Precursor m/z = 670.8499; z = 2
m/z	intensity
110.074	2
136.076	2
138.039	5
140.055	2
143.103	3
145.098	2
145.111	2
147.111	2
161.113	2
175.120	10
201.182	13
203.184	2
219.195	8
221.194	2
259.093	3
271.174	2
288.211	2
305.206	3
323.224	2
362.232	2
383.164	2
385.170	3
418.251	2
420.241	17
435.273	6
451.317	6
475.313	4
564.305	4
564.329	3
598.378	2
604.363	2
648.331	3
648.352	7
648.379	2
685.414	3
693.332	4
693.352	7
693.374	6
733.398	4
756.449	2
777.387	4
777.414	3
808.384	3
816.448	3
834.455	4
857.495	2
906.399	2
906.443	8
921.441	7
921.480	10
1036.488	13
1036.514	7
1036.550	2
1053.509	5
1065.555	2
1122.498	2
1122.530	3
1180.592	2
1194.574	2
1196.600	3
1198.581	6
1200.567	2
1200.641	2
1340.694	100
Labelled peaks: 175.120 -> y1 +R | 435.273 -> y3 +FL | 564.305 -> y4 +E | 693.352 -> y5 +E | 808.384 -> y6 +D | 921.480 -> y7 +L | 420.241 -> b1 +(itraq8)-D | 648.352 -> b3 +LD | 777.387 -> b4 +E | 906.443 -> b5 +E | 1053.509 -> b6 +F | 271.174 -> y2-NH3 | 418.251 -> y3-NH3
What it could be:
1) (itraq8)-DLDEEFLR - 99%
Share of listed intensity explained: 24% | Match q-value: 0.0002 | Residues whose order the peaks leave open: none

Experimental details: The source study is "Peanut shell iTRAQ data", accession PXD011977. Organism of origin: Arachis hypogaea. Experimental condition: run type: fraction series; material: shell; extract: high-pH reversed-phase peptide fraction; itraq channels: mixed treatment conditions. The proteins had been digested by trypsin. The spectra were recorded on TripleTOF 5600.